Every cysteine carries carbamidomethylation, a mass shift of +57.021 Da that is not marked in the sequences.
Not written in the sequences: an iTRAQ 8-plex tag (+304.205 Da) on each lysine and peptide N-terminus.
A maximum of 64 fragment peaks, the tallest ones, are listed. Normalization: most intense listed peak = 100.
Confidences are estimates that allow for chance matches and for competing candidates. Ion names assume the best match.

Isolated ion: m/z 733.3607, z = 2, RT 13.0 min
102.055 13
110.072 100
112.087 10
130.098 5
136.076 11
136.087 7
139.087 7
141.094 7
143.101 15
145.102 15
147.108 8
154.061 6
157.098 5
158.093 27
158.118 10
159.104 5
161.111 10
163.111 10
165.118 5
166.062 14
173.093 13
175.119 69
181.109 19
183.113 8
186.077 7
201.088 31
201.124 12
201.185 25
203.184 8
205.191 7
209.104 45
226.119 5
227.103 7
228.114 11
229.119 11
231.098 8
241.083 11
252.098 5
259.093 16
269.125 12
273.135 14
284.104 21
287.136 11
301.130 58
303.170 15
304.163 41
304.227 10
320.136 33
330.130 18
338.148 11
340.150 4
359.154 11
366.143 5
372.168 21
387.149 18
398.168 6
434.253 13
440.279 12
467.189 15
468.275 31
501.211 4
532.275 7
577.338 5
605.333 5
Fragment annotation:
y1+ +R: 175.119
y2+ +E: 304.163
y4+ +VE: 532.275
b1+ +Y: 468.275
b2+ +H: 605.333
y1-NH3+: 158.093
y2-NH3+: 287.136
a1+: 440.279
a2+: 577.338
int(HAE-H2O): 320.136
int(AEE): 330.130
int(HAE): 338.148
int(HAEE): 467.189
imm(E): 102.055
imm(H): 110.072
imm(R-NH3): 112.087
imm(Y): 136.076
Peptide call: YHAEEVEER
Assignment confidence: 0.99
Modifications: only the fixed ones
Calculated mass: 1464.7152 Da
Precursor error: -5.7 ppm
Intensity explained: 41%
Precursor neutral mass: 1464.707 Da

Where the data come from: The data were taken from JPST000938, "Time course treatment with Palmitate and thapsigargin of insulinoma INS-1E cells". Organism of origin: Rattus rattus. Sample details: material: INS-1E insulinoma cells; strain: INS-1E. enzyme=trypsin. The peptide ions were fragmented by HCD; the mass spectrometer was LTQ Orbitrap Velos.